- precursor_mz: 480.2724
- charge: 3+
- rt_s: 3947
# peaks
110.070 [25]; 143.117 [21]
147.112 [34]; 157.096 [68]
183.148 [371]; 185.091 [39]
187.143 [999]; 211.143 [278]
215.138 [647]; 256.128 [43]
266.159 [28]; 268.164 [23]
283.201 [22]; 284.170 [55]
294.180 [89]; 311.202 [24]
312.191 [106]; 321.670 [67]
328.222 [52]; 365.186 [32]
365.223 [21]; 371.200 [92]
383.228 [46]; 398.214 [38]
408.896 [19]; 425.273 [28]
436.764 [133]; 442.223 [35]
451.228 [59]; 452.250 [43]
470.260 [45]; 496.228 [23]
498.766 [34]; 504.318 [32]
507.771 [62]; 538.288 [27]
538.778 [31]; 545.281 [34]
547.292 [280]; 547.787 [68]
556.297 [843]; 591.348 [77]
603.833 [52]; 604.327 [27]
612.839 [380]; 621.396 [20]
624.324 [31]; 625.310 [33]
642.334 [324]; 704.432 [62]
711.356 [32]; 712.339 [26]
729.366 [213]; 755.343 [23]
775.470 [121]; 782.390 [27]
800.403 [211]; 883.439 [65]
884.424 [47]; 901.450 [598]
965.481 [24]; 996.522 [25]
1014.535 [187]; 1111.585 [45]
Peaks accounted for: 147.112 (y1+ +K), 284.170 (y2+ +H), 398.214 (y3+ +N), 545.281 (y4+ +F), 642.334 (y5+ +P), 321.670 (y5++), 729.366 (y6+ +S), 365.186 (y6++), 800.403 (y7+ +A), 901.450 (y8+ +T), 451.228 (y8++), 1014.535 (y9+ +L), 507.771 (y9++), 1111.585 (y10+ +P), 556.297 (y10++), 371.200 (y10+++), 612.839 (y11++ +I), 408.896 (y11+++), 215.138 (b2+ +TL), 328.222 (b3+ +I), 425.273 (b4+ +P), 266.159 (y2-H2O+), 625.310 (y5-NH3+), 711.356 (y6-H2O+), 712.339 (y6-NH3+), 782.390 (y7-H2O+), 883.439 (y8-H2O+), 884.424 (y8-NH3+), 442.223 (y8-H2O++), 996.522 (y9-H2O+), 498.766 (y9-H2O++), 547.292 (y10-H2O++), 547.787 (y10-NH3++), 603.833 (y11-H2O++), 604.327 (y11-NH3++), 621.396 (b6-H2O+), 187.143 (a2+), 157.096 (int(SP-CO)), 183.148 (int(IP-CO)), 185.091 (int(SP)), 211.143 (int(IP)), 256.128 (int(ASP)), 294.180 (int(PLT-H2O)), 312.191 (int(PLT)), 383.228 (int(PLTA)), 470.260 (int(PLTAS)), 496.228 (int(PFNH)), 110.070 (immonium H)
Call: TLIPLTASPFNHK
Chance of being right: 99%
Chemical formula: C67H107N17O18
Calculated monoisotopic mass: 1437.7980 Da
Explained intensity: 91%
Precursor neutral mass: 1437.795 Da

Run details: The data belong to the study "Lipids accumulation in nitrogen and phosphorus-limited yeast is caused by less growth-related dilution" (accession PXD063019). The study covers Yarrowia lipolytica and Rhodotorula toruloides. Sample details: strain: IFO0880; material: cells; method: label-free data-dependent acquisition, Orbitrap Fusion Lumos. Enzyme used for proteolysis: trypsin. Peptides were fragmented with HCD.